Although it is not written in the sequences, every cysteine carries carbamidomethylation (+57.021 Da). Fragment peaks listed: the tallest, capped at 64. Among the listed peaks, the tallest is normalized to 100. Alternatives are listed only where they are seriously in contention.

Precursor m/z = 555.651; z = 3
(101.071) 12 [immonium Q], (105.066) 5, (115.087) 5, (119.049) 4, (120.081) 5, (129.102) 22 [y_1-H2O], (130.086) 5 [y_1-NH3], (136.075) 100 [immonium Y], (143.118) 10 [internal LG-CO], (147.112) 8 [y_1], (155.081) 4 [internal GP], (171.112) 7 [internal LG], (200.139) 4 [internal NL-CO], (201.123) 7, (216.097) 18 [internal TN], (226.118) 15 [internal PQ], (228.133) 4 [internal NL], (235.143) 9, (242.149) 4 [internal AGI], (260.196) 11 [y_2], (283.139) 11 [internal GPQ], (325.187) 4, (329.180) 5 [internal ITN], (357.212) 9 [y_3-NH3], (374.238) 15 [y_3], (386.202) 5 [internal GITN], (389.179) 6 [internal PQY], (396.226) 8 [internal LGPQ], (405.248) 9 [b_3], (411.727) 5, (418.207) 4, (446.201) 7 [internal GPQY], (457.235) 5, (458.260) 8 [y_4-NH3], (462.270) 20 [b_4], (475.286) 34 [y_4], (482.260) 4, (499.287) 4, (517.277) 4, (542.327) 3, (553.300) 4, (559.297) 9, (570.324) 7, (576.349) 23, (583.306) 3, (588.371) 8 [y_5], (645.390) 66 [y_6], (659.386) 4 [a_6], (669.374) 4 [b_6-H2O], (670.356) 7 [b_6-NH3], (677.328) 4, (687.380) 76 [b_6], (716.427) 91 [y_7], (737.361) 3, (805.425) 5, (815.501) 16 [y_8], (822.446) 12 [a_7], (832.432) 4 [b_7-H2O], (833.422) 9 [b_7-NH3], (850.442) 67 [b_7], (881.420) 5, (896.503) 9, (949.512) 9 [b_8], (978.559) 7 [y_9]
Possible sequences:
* KYLGPQYVAGITNLK, near certain
Modified residues: none | Molecular formula: C78H125N19O21 | Cleavages seen: 11 of 14 | Taxon: Homo sapiens | Measured neutral mass: 1663.931 Da | Order taken from the database: K1-L3, P5-Q6

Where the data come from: Sample from Homo sapiens. Experimental condition: strain: peripheral blood mononuclear cells; material: whole cell lysate; extract: affinity pull-down on immobilised UNC0965 (biotinylated UNC0638). The digesting enzyme was trypsin. The experiment used Q Exactive as its mass spectrometer. The software merged each recognised isotope cluster into one peak at charge 1.